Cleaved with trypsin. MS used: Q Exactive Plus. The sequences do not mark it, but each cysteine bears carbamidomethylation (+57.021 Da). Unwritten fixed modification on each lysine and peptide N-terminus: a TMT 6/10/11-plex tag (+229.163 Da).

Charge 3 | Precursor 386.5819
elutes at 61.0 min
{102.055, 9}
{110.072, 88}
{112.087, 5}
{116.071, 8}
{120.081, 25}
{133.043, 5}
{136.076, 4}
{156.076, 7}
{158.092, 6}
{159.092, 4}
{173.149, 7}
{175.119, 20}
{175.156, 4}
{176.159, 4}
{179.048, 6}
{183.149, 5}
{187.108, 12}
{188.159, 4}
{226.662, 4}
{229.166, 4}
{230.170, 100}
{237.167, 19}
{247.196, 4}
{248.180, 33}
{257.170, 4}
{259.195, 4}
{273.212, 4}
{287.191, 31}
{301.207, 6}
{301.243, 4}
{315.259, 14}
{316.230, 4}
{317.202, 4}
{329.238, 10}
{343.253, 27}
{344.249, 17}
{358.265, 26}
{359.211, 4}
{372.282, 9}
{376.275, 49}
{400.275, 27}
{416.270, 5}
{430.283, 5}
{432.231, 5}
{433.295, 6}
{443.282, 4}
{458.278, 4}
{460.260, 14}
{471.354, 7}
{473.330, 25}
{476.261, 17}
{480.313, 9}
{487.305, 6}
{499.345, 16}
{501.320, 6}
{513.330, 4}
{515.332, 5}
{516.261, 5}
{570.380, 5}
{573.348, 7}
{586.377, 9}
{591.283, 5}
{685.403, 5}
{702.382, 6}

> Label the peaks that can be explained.
- tag ion, 230.170
- y1, 376.275
- b1, 287.191
- b2, 400.275
- y1-H2O, 358.265
- y2, 473.330
- y2++, 237.167
- b3, 499.345
- a2, 372.282
- a3, 471.354
- b5, 685.403
- b4, 570.380
- a1, 259.195

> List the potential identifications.
GIVADPK
ID confidence: almost certain, 98%

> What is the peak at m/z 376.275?
m/z 376.275 is y1: the last residue (K), charge 1+.

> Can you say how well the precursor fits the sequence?
Calc. m/z 386.5813, error +1.5 ppm.